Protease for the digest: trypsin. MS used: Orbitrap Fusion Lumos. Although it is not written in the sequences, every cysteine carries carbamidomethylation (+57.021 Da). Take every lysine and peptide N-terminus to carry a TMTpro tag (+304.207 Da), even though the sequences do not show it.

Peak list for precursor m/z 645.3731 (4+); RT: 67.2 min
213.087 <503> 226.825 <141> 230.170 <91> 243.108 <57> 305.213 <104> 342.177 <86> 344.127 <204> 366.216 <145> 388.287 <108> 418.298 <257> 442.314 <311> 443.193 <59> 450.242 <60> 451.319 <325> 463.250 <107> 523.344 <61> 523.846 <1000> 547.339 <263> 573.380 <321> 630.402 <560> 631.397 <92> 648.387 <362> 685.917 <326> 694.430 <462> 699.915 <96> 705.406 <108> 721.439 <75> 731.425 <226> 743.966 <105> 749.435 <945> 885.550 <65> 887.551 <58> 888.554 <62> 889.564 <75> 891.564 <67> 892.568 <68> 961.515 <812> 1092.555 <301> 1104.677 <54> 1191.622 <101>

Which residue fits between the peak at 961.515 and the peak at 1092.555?
A difference of 131.040 is observed; it matches methionine (M), residue mass 131.040.

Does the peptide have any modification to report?
No reportable modification.

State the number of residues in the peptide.
The peptide is 14 residues long.

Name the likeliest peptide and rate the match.
IETTPDMVQNVYKK [0.99]

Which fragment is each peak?
451.319 -> y1 | 442.314 -> y2++ | 523.846 -> y3++ | 573.380 -> y4++ | 630.402 -> y5++ | 694.430 -> y6++ | 743.966 -> y7++ | 418.298 -> b1 | 547.339 -> b2 | 648.387 -> b3 | 749.435 -> b4 | 961.515 -> b6 | 1092.555 -> b7 | 1191.622 -> b8 | 685.917 -> y6-NH3++ | 731.425 -> b4-H2O | 721.439 -> a4 | 213.087 -> int(PD) | 243.108 -> int(QN) | 342.177 -> int(VQN) | 344.127 -> int(PDM) | 443.193 -> int(PDMV) | 305.213 -> whole tag

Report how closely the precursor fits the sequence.
A theoretical m/z of 645.3737 puts the error at -1.0 ppm.

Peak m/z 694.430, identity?
Ion: y6++. m/z: 694.430. Corresponds to the last 6 residues (QNVYKK), charge 2+.

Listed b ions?
b1, b2, b3, b4, b6, b7 and b8.